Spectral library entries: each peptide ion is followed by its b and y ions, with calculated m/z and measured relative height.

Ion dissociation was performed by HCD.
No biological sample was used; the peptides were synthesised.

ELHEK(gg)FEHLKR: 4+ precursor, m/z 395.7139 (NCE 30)
175.119  0.58 = y1
208.653  0.23 = y3^2
243.134  0.03 = b2
277.182  0.82 = y4^2
303.214  0.66 = y2
341.703  0.26 = y5^2
380.193  0.12 = b3
415.238  1.00 = y6^2
416.298  0.98 = y3
446.574  0.55 = y9^3
484.269  0.35 = y10^3
553.357  0.57 = y4
600.828  0.13 = y8^2
669.357  0.06 = y9^2
682.399  0.21 = y5
829.468  0.16 = y6

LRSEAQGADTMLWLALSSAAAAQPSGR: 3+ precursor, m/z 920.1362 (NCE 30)
175.119  0.07 = y1
232.140  0.05 = y2
416.225  1.00 = y4
486.267  0.02 = b4
515.252  0.06 = b10^2
544.284  0.40 = y5
557.304  0.05 = b5
580.772  0.09 = b11^2
615.321  0.64 = y6
637.314  0.14 = b12^2
685.363  0.08 = b6
686.358  0.70 = y7
730.354  0.41 = b13^2
742.384  0.02 = b7
757.395  0.94 = y8
786.896  0.33 = b14^2
813.421  0.14 = b8
822.414  0.40 = b15^2
828.432  0.51 = y9
865.456  0.02 = y17^2
878.956  0.08 = b16^2
915.464  0.57 = y10
922.472  0.07 = b17^2
928.448  0.08 = b9
1002.496  0.72 = y11
1029.496  0.05 = b10
1037.523  0.04 = y21^2
1115.580  0.30 = y12
1160.536  0.14 = b11
1186.617  0.32 = y13
1273.620  0.36 = b12
1299.702  0.10 = y14
1459.700  0.12 = b13
1485.781  0.04 = y15
1572.784  0.05 = b14
1643.821  0.05 = b15

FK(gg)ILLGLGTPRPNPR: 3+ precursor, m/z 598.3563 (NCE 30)
390.214  0.09 = b2
447.749  0.02 = y8^2
503.298  0.07 = b3
504.291  0.03 = y9^2
532.802  0.18 = y10^2
589.344  0.20 = y11^2
616.382  0.02 = b4
645.886  0.48 = y12^2
702.428  1.00 = y13^2
729.466  0.01 = b5
823.497  0.06 = y14^2

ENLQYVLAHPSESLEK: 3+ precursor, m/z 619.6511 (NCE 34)
147.113  0.39 = y1
244.093  0.60 = b2
276.155  0.14 = y2
357.177  0.13 = b3
395.203  0.10 = y7^2
463.733  0.33 = y8^2
476.271  0.13 = y4
485.235  0.01 = b4
499.251  0.15 = y9^2
555.793  0.39 = y10^2
605.327  0.35 = y11^2
686.859  0.37 = y12^2
692.346  0.11 = y6
747.367  0.02 = b6
750.888  0.06 = y13^2
789.399  1.00 = y7
791.399  0.03 = b14^2
807.430  0.07 = y14^2
864.452  0.01 = y15^2
926.458  0.22 = y8
997.495  0.19 = y9
1110.579  0.19 = y10
1209.647  0.06 = y11
1372.711  0.04 = y12

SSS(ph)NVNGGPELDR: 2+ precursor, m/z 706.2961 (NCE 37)
175.071  0.09 = b2
175.119  0.47 = y1
290.146  0.11 = y2
403.230  0.18 = y3
532.273  0.04 = y4
629.325  0.28 = y5
686.347  0.25 = y6
743.368  0.64 = y7
857.411  1.00 = y8
956.480  0.12 = y9
1070.522  0.09 = y10

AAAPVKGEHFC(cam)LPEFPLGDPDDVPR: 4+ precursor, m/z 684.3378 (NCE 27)
143.081  0.02 = b2
175.119  0.02 = y1
214.119  0.03 = b3
272.172  0.08 = y2
311.171  0.02 = b4
349.677  0.51 = y6^2
371.240  0.09 = y3
407.190  0.06 = y7^2
410.240  0.01 = b5
486.267  0.09 = y4
503.250  0.03 = b14^3
540.770  0.36 = y10^2
584.624  0.02 = b16^3
584.782  0.04 = b11^2
601.294  0.09 = y5
614.304  0.05 = y11^2
641.324  0.17 = b12^2
689.850  0.02 = b13^2
698.347  0.70 = y6
754.372  0.63 = b14^2
813.374  0.09 = y7
827.906  1.00 = b15^2
861.458  0.02 = b9
870.395  0.47 = y8
876.432  0.02 = b16^2
932.974  0.03 = b17^2
961.485  0.02 = b18^2
983.479  0.11 = y9
1008.526  0.02 = b10
1018.999  0.13 = b19^2
1080.532  0.08 = y10
1168.557  0.01 = b11
1281.641  0.11 = b12
1654.805  0.02 = b15

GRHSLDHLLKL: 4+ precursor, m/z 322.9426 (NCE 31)
132.102  0.13 = y1
176.098  0.16 = b3^2
214.130  0.33 = b2
219.614  0.09 = b4^2
260.197  0.34 = y2
276.156  0.03 = b5^2
306.163  0.02 = b8^3
333.670  0.27 = b6^2
351.189  0.24 = b3
373.281  0.12 = y3
402.199  0.46 = b7^2
438.221  0.21 = b4
458.741  0.09 = b8^2
551.305  0.16 = b5
666.332  1.00 = b6
803.391  0.16 = b7

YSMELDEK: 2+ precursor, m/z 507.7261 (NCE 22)
147.113  0.03 = y1
251.103  0.55 = b2
276.155  0.19 = y2
382.143  0.02 = b3
382.678  0.10 = y6^2
391.182  0.08 = y3
426.194  0.02 = y7^2
504.266  0.16 = y4
511.186  0.05 = b4
624.270  0.02 = b5
633.309  0.29 = y5
739.297  0.07 = b6
764.349  1.00 = y6
851.382  0.70 = y7

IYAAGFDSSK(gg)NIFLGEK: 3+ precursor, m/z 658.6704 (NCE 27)
147.113  0.06 = y1
276.155  0.03 = y2
277.155  0.44 = b2
333.177  0.29 = y3
348.192  0.17 = b3
419.229  0.02 = b4
446.261  0.17 = y4
531.801  0.02 = y8^2
575.317  0.03 = y9^2
593.329  0.28 = y5
618.833  0.08 = y10^2
676.346  0.10 = y11^2
706.413  0.08 = y6
749.880  0.09 = y12^2
778.391  0.32 = y13^2
813.910  0.36 = y14^2
820.456  0.19 = y7
849.428  1.00 = y15^2
849.928  0.89 = b15^2
930.960  0.35 = y16^2
1062.594  0.07 = y8
1149.626  0.08 = y9
1236.658  0.12 = y10
1268.591  0.02 = b11
1351.685  0.11 = y11
1498.754  0.02 = y12
1528.743  0.01 = b13
1555.775  0.01 = y13

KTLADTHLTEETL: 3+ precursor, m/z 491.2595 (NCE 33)
132.102  0.55 = y1
230.150  0.04 = b2
233.150  0.18 = y2
343.234  0.01 = b3
362.192  0.02 = y3
384.206  0.09 = b7^2
440.748  0.05 = b8^2
491.272  1.00 = b9^2
529.298  0.05 = b5
555.793  0.15 = b10^2
620.314  0.14 = b11^2
630.346  0.02 = b6
670.838  0.01 = b12^2
767.405  0.07 = b7
880.489  0.05 = b8

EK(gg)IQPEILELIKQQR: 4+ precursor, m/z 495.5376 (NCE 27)
175.119  0.01 = y1
303.178  0.02 = y2
307.169  0.03 = b4^2
336.711  0.01 = y5^2
343.213  0.01 = y8^3
355.695  0.02 = b5^2
372.188  0.08 = b2
380.908  0.01 = y9^3
393.253  0.06 = y6^2
420.217  0.01 = b6^2
431.236  0.09 = y3
456.273  0.55 = y11^3
457.775  0.15 = y7^2
485.272  0.11 = b3
514.317  0.39 = y8^2
559.331  0.12 = y4
570.859  0.59 = y9^2
613.330  0.14 = b4
635.380  0.17 = y10^2
672.415  0.08 = y5
683.906  1.00 = y11^2
785.499  0.06 = y6
839.426  0.03 = b6
914.542  0.06 = y7
1027.626  0.03 = y8
1140.710  0.01 = y9